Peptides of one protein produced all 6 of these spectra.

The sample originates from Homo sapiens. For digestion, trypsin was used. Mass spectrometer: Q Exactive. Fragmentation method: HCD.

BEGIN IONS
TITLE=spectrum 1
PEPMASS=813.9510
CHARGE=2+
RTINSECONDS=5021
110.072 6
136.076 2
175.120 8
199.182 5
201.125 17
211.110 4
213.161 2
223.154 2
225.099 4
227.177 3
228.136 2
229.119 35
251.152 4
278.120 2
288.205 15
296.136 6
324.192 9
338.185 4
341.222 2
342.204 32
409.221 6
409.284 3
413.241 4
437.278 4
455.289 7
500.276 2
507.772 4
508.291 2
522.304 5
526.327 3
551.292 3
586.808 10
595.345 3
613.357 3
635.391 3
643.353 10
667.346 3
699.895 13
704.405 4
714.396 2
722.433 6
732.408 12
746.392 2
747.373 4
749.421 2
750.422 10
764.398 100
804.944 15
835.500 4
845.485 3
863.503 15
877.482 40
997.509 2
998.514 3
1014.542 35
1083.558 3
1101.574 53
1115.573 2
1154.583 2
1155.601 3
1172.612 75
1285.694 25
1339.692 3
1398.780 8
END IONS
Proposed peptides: {"Q(deam)VLIASHLPSYELR": "almost certain"}
Ions assigned:
imm. H 110.072
imm. Y 136.076
y1 175.120
internal LI-CO 199.182
a2 201.125
b2-H2O 211.110
internal VL 213.161
internal SH 225.099
internal LI 227.177
b2 229.119
internal HL 251.152
y2 288.205
internal ASH 296.136
b3-H2O 324.192
internal SHL 338.185
b3 342.204
internal IASH 409.221
b4-H2O 437.278
b4 455.289
y8^2 507.772
b5 526.327
y9^2 551.292
y10^2 586.808
b6-H2O 595.345
b6 613.357
y11^2 643.353
y5 667.346
y12^2 699.895
b7-H2O 732.408
y6-H2O 746.392
y6-NH3 747.373
y13^2 749.421
b7 750.422
y6 764.398
prec-H2O^2 804.944
b8-H2O 845.485
b8 863.503
y7 877.482
y8-NH3 997.509
y8 1014.542
y9-H2O 1083.558
y9 1101.574
y10 1172.612
y11 1285.694
b12 1339.692
y12 1398.780

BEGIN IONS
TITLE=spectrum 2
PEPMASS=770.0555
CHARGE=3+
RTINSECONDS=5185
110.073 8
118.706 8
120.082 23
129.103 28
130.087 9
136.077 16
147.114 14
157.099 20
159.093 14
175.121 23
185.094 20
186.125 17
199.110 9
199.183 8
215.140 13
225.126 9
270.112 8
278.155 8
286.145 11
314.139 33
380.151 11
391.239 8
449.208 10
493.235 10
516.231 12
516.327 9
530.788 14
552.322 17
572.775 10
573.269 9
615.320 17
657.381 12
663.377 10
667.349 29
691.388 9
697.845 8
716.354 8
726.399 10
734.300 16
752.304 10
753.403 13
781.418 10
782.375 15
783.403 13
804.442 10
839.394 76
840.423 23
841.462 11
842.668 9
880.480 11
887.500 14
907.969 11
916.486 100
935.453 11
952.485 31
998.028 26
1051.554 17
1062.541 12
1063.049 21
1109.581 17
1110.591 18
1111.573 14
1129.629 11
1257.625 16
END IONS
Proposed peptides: {"SPEYPEGRDIIVIGN(deam)DITYR": "almost certain"}
Ions assigned:
imm. Y 136.077
a2 157.099
y1 175.121
b2 185.094
internal IT 215.140
a3 286.145
b3 314.139
internal DITY 493.235
b9^2 516.231
y4 552.322
b10^2 572.775
y5 667.349
y6 782.375
y7 839.394
y16^2 916.486
y8-NH3 935.453
y8 952.485
y17^2 998.028
y9 1051.554
y18^2 1062.541
y18^2 iso1 1063.049
b11 1257.625

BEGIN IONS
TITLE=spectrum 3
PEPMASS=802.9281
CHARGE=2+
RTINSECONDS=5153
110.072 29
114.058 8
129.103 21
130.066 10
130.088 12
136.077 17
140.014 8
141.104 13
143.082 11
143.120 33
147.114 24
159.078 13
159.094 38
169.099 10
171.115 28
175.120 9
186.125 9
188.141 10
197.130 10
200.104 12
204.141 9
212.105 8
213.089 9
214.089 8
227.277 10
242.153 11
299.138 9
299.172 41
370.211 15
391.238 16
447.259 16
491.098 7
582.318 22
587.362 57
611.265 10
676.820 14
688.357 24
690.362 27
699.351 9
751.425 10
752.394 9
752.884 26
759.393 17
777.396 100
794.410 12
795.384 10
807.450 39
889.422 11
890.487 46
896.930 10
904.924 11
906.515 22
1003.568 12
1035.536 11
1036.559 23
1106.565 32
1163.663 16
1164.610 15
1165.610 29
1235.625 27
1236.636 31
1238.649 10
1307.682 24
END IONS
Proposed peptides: {"GLQAAEEVGYPVMIK": "almost certain"}
Ions assigned:
y1-H2O 129.103
y1-NH3 130.088
imm. Y 136.077
a2 143.120
y1 147.114
b2 171.115
b3 299.172
b4 370.211
y3 391.238
y5 587.362
prec-NH3^2 794.410
y7 807.450
y8 906.515
y9 1035.536
y10 1164.610
y11 1235.625
y11 iso1 1236.636

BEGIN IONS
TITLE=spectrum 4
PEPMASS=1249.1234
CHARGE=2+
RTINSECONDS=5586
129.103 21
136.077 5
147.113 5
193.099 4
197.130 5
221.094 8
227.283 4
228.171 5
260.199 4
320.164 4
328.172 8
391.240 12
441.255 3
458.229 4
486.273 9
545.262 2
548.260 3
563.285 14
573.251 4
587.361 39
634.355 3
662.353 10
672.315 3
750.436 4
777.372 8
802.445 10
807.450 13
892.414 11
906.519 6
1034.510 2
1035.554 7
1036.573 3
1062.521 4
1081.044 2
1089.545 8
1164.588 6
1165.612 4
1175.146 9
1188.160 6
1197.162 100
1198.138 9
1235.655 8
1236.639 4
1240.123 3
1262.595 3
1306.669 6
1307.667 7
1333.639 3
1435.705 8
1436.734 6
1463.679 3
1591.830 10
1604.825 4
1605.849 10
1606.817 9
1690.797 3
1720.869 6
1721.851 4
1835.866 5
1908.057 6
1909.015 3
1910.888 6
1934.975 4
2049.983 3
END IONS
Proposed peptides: {"GYVKDVDDGLQ(deam)AAEEVGYPVMIK": "highly likely"}
Ions assigned:
y1-H2O 129.103
imm. Y 136.077
y1 147.113
a2 193.099
internal PV 197.130
b2 221.094
internal VK 228.171
y2 260.199
b3 320.164
internal PVM 328.172
y3 391.240
internal PVMI 441.255
internal KDVD 458.229
b5 563.285
y5 587.361
b6 662.353
y6 750.436
b7 777.372
y7 807.450
b8 892.414
y8 906.519
y9 1035.554
b10 1062.521
y20-NH3^2 1081.044
y20^2 1089.545
y10 1164.588
y11 1235.655
prec-H2O^2 1240.123
b12 1262.595
y12 1306.669
y12 iso1 1307.667
b13 1333.639
y13 1435.705
y15 1605.849
b16 1690.797
y16 1720.869
y17 1835.866
b18 1910.888
y18 1934.975
y19 2049.983

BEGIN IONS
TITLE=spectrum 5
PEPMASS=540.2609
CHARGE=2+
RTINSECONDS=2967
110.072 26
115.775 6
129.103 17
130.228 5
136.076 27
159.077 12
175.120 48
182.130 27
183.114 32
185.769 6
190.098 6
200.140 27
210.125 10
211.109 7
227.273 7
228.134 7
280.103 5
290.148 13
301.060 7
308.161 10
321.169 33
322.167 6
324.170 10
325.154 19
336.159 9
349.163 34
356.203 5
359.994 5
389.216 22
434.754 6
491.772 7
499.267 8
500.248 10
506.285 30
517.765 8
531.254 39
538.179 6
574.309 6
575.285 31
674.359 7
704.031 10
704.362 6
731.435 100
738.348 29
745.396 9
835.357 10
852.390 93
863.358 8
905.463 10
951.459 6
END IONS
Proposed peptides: {"QVNYE(cam)VDR": "highly likely"}
Ions assigned:
imm. Y 136.076
y1 175.120
a2 200.140
b2-H2O 210.125
b2-NH3 211.109
b2 228.134
y2 290.148
b3-H2O 324.170
b3-NH3 325.154
y3 389.216
prec-H2O^2 531.254
y4 575.285
y5 738.348
y6-NH3 835.357
y6 852.390
y7 951.459

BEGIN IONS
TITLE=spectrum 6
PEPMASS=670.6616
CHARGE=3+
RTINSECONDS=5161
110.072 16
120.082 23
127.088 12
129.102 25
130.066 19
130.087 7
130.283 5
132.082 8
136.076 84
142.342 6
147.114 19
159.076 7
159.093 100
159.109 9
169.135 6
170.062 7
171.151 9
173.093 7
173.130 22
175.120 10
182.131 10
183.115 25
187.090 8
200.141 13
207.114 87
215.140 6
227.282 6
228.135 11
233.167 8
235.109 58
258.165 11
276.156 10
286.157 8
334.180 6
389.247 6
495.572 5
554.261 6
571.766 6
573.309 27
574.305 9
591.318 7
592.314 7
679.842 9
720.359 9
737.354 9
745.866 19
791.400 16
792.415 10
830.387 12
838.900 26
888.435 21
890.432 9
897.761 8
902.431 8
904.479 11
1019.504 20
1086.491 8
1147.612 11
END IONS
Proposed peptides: {"AYVWDNNKDLAEW(ox)LEK": "highly likely"}
Ions assigned:
y1-H2O 129.102
y2-NH3^2 130.066
y1-NH3 130.087
imm. Y 136.076
y1 147.114
imm. W 159.093
a2 207.114
b2 235.109
y2 276.156
internal VW 286.157
b3 334.180
y3 389.247
y4-H2O 573.309
y9^2 574.305
y4 591.318
y11-NH3^2 679.842
y5 720.359
y12-NH3^2 737.354
y12^2 745.866
y6 791.400
y13-NH3^2 830.387
y13^2 838.900
y14^2 888.435
y7 904.479
y8 1019.504
y9 1147.612

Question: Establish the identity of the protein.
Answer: Acetyl-CoA carboxylase 1 (ACACA, Q13085).